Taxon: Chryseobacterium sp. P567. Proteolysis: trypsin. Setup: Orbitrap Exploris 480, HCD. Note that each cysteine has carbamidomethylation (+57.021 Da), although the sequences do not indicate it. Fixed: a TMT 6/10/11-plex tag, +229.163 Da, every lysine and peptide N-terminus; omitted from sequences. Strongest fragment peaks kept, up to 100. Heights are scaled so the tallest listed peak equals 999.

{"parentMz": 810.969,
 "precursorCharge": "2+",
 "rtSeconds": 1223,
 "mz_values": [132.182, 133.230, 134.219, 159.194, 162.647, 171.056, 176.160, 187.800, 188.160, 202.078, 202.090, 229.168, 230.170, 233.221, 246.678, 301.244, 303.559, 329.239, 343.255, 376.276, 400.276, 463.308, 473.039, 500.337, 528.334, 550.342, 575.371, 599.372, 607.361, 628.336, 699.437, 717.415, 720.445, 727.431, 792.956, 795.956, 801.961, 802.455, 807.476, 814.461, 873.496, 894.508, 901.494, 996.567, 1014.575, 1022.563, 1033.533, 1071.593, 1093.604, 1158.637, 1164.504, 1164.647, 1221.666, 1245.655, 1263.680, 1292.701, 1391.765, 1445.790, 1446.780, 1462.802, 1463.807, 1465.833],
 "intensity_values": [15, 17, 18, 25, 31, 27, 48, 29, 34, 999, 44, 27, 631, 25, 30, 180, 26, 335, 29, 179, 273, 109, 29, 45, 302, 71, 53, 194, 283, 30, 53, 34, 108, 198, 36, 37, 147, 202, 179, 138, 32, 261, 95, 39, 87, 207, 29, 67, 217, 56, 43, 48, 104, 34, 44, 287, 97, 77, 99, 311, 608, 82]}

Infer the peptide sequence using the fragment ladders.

Precursor m/z = 810.969, charge = 2+, neutral mass = 1619.923 Da.

y ions, from the C-terminus, starting at water plus a proton (19.018):
y1 376.276: +357.258 = K(+229.16)
y2 463.308: +87.032 = S
y3 550.342: +87.034 = S
y4 607.361: +57.019 = G
y5 720.445: +113.084 = L/I
y6 807.476: +87.031 = S
y7 894.508: +87.032 = S
y8 1022.563: +128.055 = Q
y9 1093.604: +71.041 = A
y10 1221.666: +128.062 = Q
y11 1292.701: +71.035 = A
The gap from the last y ion to the whole peptide (MH+) is 328.23, which corresponds to V with the terminal +229.16

The b ladder begins at 1.007 (a proton) and is read from the N-terminus:
b1 329.239: +328.232 = V with the terminal +229.16
b2 400.276: +71.037 = A
b3 528.334: +128.058 = Q
b4 599.372: +71.038 = A
b5 727.431: +128.059 = Q
b6 814.461: +87.030 = S
b7 901.494: +87.033 = S
b8 1014.575: +113.081 = L/I
b9 1071.593: +57.018 = G
b10 1158.637: +87.044 = S
b11 1245.655: +87.018 = S
From the last b ion up to MH+ less water: 357.27 = K(+229.16)

Record: peptide VAQAQSSLGSSK, matched; mass 1619.925 Da, calculated. Caveat: nothing in these steps tells L from I.

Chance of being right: 0.99
Fragment matches: tag ion 230.170; a(1) 301.244; b(1) 329.239; y(1) 376.276; b(2) 400.276; y(2) 463.308; a(3) 500.337; b(3) 528.334; y(3) 550.342; b(4) 599.372; y(4) 607.361; a(5) 699.437; y(5) 720.445; b(5) 727.431; p-H2O++ 801.961; p-NH3++ 802.455; y(6) 807.476; b(6) 814.461; a(7) 873.496; y(7) 894.508; b(7) 901.494; b(8)-H2O 996.567; b(8) 1014.575; y(8) 1022.563; b(9) 1071.593; y(9) 1093.604; b(10) 1158.637; y(10) 1221.666; b(11) 1245.655; y(11) 1292.701